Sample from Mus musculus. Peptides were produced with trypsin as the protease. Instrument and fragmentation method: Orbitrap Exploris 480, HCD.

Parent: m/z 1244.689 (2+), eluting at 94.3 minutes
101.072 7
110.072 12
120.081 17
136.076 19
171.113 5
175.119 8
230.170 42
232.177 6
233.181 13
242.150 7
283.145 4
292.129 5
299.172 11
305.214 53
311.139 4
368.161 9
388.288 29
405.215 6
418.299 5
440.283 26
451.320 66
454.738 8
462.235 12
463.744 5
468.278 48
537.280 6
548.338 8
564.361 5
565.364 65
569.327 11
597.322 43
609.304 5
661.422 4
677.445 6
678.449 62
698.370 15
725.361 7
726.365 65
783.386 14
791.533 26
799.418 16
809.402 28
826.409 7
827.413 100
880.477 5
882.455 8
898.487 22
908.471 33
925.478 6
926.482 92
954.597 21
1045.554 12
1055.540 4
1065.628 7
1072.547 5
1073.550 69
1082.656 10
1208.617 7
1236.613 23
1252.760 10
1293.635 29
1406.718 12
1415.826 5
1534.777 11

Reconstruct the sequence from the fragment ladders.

The neutral mass of the precursor (m/z 1244.689, 2+) is 2487.363 Da.

y series, C-terminal end first, starting from the mass of water plus a proton (19.018):
y1 451.320: +432.302 = K(+304.21)
y2 565.364: +114.044 = N
y3 678.449: +113.085 = L/I
y4 791.533: +113.084 = L/I
y5 954.597: +163.064 = Y
y6 1082.656: +128.059 = Q
y8 1252.760: +170.104 = a gap (could be A + V, or G + L/I, in either order)
y9 1415.826: +163.066 = Y
Remainder from the last y ion to MH+: 1072.54 = a gap, left open

We read the b series from the N-terminus, starting from a proton (1.007):
b1 468.278: +467.271 = Y with the terminal +304.21
b2 597.322: +129.044 = E
b3 726.365: +129.043 = E
b4 827.413: +101.048 = T
b5 926.482: +99.069 = V
b6 1073.550: +147.068 = F
b7 1236.613: +163.063 = Y
b8 1293.635: +57.022 = G
b9 1406.718: +113.083 = L/I
b10 1534.777: +128.059 = Q

Match: (tmtpro)-YEETVFYGLQYILNK(tmtpro), calculated mass 2487.355 Da. The steps do not tell L from I, so the letters chosen there are not shown by the ladders.

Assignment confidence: confident
Fragment assignments:
mz,ion
101.07,Q immonium
120.08,F immonium
136.08,Y immonium
171.11,int. GL
242.15,int. LQ
283.15,int. FY-CO
292.13,int. QY
299.17,int. GLQ
305.21,intact tag
311.14,int. FY
368.16,int. FYG
405.22,int. LQY
440.28,a1
451.32,y1
462.24,int. YGLQ
468.28,b1
548.34,y2-NH3
565.36,y2
569.33,a2
597.32,b2
661.42,y3-NH3
678.45,y3
698.37,a3
726.37,b3
791.53,y4
799.42,a4
809.40,b4-H2O
827.41,b4
898.49,a5
908.47,b5-H2O
926.48,b5
954.60,y5
1045.55,a6
1055.54,b6-H2O
1065.63,y6-NH3
1073.55,b6
1082.66,y6
1208.62,a7
1236.61,b7
1252.76,y8
1293.64,b8
1406.72,b9
1415.83,y9
1534.78,b10